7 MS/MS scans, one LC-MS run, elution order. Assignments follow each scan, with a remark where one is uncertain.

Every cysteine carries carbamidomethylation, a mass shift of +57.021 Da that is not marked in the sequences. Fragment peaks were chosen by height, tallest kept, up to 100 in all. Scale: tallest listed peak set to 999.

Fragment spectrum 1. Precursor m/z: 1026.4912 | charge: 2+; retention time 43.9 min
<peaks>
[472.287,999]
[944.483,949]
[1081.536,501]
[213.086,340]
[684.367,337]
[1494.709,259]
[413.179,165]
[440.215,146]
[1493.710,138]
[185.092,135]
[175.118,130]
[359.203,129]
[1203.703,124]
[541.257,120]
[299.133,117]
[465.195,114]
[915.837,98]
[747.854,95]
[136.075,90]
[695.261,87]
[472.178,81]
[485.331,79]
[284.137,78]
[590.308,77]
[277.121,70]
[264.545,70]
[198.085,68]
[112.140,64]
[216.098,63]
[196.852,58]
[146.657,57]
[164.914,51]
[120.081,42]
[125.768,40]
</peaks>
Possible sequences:
* [Acetyl]-VTNTTPWEHPYPDLPSR: 90%
Molecular formula: C93H134N24O29 | Mass error: -3.4 ppm | Observed mass: 2050.968 Da
Ion assignments: 175.118 y1, 359.203 y3, 472.287 y4, 684.367 y6, 944.483 y8, 1081.536 y9, 1493.710 y12, 440.215 b4-H2O, 541.257 b5-H2O, 185.092 int PS, 198.085 int TN-H2O, 213.086 int PD, 216.098 int TN, 284.137 int PW, 413.179 int PWE, 136.075 imm. Y

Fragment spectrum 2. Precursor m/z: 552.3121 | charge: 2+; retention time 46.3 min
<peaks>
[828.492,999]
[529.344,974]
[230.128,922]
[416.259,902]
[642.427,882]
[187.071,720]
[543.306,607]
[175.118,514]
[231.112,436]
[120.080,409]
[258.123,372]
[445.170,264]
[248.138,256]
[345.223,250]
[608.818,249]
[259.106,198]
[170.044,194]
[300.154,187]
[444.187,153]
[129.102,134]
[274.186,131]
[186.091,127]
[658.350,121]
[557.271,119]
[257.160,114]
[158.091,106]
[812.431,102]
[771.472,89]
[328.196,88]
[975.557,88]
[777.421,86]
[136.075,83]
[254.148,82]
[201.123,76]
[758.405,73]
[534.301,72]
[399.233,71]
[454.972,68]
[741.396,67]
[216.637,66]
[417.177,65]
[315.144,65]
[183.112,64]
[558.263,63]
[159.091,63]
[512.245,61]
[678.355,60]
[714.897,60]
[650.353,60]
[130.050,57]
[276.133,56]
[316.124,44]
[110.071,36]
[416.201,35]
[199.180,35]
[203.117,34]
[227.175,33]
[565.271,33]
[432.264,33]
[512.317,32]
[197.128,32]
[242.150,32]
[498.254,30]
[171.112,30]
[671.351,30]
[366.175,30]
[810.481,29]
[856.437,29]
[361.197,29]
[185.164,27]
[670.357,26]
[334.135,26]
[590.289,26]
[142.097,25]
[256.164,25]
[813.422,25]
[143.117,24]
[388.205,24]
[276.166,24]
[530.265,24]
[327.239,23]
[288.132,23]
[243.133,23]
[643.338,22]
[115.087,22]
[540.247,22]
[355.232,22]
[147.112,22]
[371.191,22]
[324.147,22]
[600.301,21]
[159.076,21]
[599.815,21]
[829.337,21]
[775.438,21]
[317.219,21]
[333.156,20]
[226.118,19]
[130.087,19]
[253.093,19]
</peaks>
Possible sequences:
* QFGELLAAVR: 99%
Molecular formula: C50H82N14O14 | Mass error: -3.5 ppm | Observed mass: 1102.610 Da
Ion assignments: 175.118 y1, 274.186 y2, 345.223 y3, 416.259 y4, 529.344 y5, 642.427 y6, 771.472 y7, 828.492 y8, 975.557 y9, 276.133 b2, 333.156 b3, 158.091 y1-NH3, 257.160 y2-NH3, 328.196 y3-NH3, 399.233 y4-NH3, 512.317 y5-NH3, 810.481 y8-H2O, 258.123 b2-H2O, 259.106 b2-NH3, 315.144 b3-H2O, 316.124 b3-NH3, 444.187 b4-H2O, 445.170 b4-NH3, 557.271 b5-H2O, 670.357 b6-H2O, 741.396 b7-H2O, 812.431 b8-H2O, 248.138 a2, 543.306 p-H2O++, 143.117 int AV-CO, 159.076 int GE-CO, 171.112 int AV, 187.071 int GE, 199.180 int LL-CO, 227.175 int LL, 242.150 int AAV, 243.133 int EL, 256.164 int LAA, 300.154 int GEL, 355.232 int LAAV, 120.080 imm. F

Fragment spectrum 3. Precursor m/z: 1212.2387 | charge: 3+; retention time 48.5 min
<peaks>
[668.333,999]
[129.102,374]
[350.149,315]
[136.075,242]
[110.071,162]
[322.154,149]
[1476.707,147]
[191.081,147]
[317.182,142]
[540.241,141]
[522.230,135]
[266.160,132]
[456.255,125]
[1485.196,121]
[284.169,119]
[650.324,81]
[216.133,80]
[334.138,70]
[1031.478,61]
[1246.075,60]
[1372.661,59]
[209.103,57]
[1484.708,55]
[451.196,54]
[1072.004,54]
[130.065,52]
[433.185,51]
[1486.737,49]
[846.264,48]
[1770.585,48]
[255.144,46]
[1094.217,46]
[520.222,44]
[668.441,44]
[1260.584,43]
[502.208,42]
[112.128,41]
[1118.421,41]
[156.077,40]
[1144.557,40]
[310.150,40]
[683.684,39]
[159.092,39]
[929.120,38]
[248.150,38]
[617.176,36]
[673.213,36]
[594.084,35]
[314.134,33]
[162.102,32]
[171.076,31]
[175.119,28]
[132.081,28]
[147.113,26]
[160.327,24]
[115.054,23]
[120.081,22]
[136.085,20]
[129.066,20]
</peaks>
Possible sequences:
* YWTSKPEPSTREQFLQYAYDITFDPDTAHK: 90%
Molecular formula: C167H236N40O52 | Mass error: -3.0 ppm | Observed mass: 3633.694 Da
Ion assignments: 147.113 y1, 284.169 y2, 456.255 y4, 668.333 y6, 1031.478 y9, 1144.557 y10, 1485.196 y25++, 350.149 b2, 451.196 b3, 1246.075 b20++, 129.102 y1-H2O, 266.160 y2-H2O, 650.324 y6-H2O, 433.185 b3-H2O, 520.222 b4-H2O, 322.154 a2, 209.103 int AH, 216.133 int SK, 310.150 int TAH, 314.134 int EPS, 317.182 int TSK, 522.230 int PDTAH, 110.071 imm. H, 120.081 imm. F, 136.075 imm. Y, 159.092 imm. W

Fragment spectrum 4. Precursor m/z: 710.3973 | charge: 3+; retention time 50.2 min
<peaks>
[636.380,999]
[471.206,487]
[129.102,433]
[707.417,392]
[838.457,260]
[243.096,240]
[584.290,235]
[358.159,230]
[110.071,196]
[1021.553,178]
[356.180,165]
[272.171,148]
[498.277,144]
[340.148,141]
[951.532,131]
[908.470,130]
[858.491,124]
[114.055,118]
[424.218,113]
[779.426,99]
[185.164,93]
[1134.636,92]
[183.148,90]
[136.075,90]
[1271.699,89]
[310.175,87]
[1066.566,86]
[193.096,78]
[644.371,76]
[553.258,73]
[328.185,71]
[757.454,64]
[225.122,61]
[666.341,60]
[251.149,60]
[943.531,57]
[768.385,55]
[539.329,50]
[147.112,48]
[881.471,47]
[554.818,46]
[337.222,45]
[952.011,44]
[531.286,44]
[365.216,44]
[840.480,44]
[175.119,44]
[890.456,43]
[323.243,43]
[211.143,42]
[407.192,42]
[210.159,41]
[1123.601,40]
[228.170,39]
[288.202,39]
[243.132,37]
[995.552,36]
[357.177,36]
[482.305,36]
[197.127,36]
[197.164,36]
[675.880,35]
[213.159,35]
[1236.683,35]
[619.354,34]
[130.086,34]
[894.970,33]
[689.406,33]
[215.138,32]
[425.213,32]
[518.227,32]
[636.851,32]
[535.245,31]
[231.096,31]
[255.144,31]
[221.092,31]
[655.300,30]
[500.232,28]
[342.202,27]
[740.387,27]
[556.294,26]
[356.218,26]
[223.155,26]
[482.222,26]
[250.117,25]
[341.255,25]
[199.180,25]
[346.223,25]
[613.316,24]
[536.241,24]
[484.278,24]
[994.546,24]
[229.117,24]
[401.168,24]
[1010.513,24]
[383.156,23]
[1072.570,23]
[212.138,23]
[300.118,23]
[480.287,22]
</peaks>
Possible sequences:
* KVITESTVHLIQ[Deamidated]LLENYK: 99%
Molecular formula: C97H161N23O30 | Mass error: -3.7 ppm | Observed mass: 2128.170 Da
Ion assignments: 147.112 y1, 310.175 y2, 424.218 y3, 553.258 y4, 666.341 y5, 779.426 y6, 908.470 y7, 1021.553 y8, 1134.636 y9, 1271.699 y10, 894.970 y15++, 228.170 b2, 341.255 b3, 858.491 b8, 995.552 b9, 498.277 b9++, 554.818 b10++, 675.880 b12++, 129.102 y1-H2O, 130.086 y1-NH3, 407.192 y3-NH3, 535.245 y4-H2O, 890.456 y7-H2O, 210.159 b2-H2O, 211.143 b2-NH3, 323.243 b3-H2O, 840.480 b8-H2O, 356.218 int LIQ[Deamidated], 357.177 int LEN, 425.213 int STVH, 110.071 imm. H, 136.075 imm. Y

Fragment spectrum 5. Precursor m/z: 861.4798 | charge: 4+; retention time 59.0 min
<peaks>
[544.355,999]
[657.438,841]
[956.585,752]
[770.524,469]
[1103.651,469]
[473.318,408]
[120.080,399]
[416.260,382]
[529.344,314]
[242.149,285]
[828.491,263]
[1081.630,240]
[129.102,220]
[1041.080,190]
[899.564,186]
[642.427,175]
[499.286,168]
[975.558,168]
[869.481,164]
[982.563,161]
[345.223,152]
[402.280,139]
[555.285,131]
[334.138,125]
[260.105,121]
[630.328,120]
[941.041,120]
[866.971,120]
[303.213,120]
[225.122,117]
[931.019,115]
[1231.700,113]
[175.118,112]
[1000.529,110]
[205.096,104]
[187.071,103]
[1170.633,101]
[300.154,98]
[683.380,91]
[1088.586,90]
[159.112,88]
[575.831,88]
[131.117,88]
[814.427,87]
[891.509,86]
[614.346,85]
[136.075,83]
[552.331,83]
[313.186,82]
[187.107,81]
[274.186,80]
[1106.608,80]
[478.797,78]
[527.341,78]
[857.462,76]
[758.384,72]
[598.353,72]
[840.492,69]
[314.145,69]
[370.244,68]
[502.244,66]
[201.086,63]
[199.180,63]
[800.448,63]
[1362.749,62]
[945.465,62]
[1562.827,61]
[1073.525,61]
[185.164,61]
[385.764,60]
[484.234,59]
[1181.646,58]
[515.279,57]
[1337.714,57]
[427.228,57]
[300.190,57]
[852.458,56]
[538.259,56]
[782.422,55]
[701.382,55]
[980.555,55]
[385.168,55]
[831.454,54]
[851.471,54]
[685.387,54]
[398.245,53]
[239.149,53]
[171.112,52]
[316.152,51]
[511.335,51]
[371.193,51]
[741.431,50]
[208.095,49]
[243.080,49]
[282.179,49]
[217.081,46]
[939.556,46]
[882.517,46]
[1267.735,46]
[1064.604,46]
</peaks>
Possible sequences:
* LQANQKSVLVSVSEVKAVAEMQFGELLAAVRK: 99%
Molecular formula: C152H260N42O46S | Mass error: -3.4 ppm | Observed mass: 3441.890 Da
Ion assignments: 303.213 y2, 402.280 y3, 473.318 y4, 544.355 y5, 657.438 y6, 770.524 y7, 385.764 y7++, 899.564 y8, 956.585 y9, 478.797 y9++, 1103.651 y10, 552.331 y10++, 1231.700 y11, 1362.749 y12, 1562.827 y14, 831.454 y15++, 866.971 y16++, 931.019 y17++, 980.555 y18++, 1088.586 y20++, 1181.646 y22++, 242.149 b2, 313.186 b3, 427.228 b4, 555.285 b5, 683.380 b6, 869.481 b8, 982.563 b9, 1081.630 b10, 1267.735 b12, 891.509 b17++, 941.041 b18++, 1041.080 b20++, 1106.608 b21++, 1170.633 b22++, 129.102 y1-H2O, 939.556 y9-NH3, 225.122 b2-NH3, 538.259 b5-NH3, 851.471 b8-H2O, 852.458 b8-NH3, 1064.604 b10-NH3, 575.831 b11-H2O++, 159.112 int SV-CO, 171.112 int AV, 187.071 int GE, 187.107 int SV, 201.086 int AE, 205.096 int FG, 217.081 int SE, 260.105 int MQ, 282.179 int SVL-H2O, 300.154 int VAE, 300.190 int SVL, 314.145 int QAN, 316.152 int VSE, 334.138 int FGE, 370.244 int KAVA, 371.193 int AVAE, 120.080 imm. F

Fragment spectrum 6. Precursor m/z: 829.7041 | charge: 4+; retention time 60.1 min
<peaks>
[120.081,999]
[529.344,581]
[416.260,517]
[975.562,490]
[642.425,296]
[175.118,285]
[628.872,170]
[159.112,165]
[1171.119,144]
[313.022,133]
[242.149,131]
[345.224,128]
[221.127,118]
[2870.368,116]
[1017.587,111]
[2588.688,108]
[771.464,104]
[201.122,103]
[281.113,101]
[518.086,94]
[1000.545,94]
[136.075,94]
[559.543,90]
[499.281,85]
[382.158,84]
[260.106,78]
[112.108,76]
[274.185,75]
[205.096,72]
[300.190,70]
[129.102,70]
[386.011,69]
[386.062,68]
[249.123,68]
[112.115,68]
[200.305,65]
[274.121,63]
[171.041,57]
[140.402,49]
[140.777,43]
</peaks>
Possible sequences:
* LQAN[Deamidated]QKSVLVSVSEVKAVAEMQFGELLAAVR: 45%
* LQANQ[Deamidated]KSVLVSVSEVKAVAEMQFGELLAAVR: 25%
* LQANQKSVLVSVSEVKAVAEMQ[Deamidated]FGELLAAVR: 15%
* other: 15%
Too few site-determining ions to place the modification firmly.
Observed mass: 3314.787 Da
Ion assignments under the best match: 175.118 y1, 274.185 y2, 345.224 y3, 416.260 y4, 529.344 y5, 642.425 y6, 771.464 y7, 975.562 y9, 242.149 b2, 1171.119 b22++, 205.096 int FG, 260.106 int MQ, 300.190 int SVL, 120.081 imm. F

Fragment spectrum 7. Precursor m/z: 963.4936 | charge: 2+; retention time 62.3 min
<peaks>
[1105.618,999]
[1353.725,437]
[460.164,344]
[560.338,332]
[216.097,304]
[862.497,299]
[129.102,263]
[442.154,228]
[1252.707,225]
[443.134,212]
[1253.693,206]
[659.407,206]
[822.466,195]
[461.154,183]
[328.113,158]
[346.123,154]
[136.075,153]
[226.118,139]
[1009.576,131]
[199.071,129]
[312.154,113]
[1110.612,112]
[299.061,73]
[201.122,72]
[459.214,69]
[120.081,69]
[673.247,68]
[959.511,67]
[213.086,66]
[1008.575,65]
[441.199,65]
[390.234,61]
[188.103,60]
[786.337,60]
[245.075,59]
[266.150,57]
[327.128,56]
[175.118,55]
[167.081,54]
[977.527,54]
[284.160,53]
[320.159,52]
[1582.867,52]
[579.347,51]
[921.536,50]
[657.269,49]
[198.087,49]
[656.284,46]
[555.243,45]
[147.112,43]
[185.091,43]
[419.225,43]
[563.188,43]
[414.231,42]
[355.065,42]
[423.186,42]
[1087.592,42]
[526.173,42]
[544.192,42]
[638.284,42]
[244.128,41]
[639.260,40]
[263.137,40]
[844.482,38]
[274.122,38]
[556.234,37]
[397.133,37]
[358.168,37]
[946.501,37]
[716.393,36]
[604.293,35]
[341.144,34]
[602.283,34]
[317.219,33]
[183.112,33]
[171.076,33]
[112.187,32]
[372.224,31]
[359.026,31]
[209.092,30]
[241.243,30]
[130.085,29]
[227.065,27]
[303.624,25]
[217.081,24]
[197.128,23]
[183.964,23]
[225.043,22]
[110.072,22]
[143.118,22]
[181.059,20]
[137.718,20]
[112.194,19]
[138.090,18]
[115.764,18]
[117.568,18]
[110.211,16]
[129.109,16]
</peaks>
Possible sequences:
* NTEDITFPSVYVGLKDK: 99%
Molecular formula: C87H136N20O29 | Mass error: -2.9 ppm | Observed mass: 1924.973 Da
Ion assignments: 147.112 y1, 390.234 y3, 560.338 y5, 659.407 y6, 822.466 y7, 921.536 y8, 1008.575 y9, 1105.618 y10, 1252.707 y11, 1353.725 y12, 216.097 b2, 460.164 b4, 129.102 y1-H2O, 130.085 y1-NH3, 244.128 y2-H2O, 372.224 y3-H2O, 198.087 b2-H2O, 199.071 b2-NH3, 327.128 b3-H2O, 328.113 b3-NH3, 442.154 b4-H2O, 443.134 b4-NH3, 555.243 b5-H2O, 656.284 b6-H2O, 657.269 b6-NH3, 188.103 a2, 167.081 int PS-H2O, 185.091 int PS, 217.081 int ED-CO, 227.065 int ED-H2O, 245.075 int ED, 263.137 int VY, 266.150 int PSV-H2O, 284.160 int PSV, 320.159 int YVG, 346.123 int TED, 414.231 int GLKD, 419.225 int VYVG, 120.081 imm. F, 136.075 imm. Y

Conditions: The sample derives from Homo sapiens. Cleaved with trypsin. Fragmentation = HCD.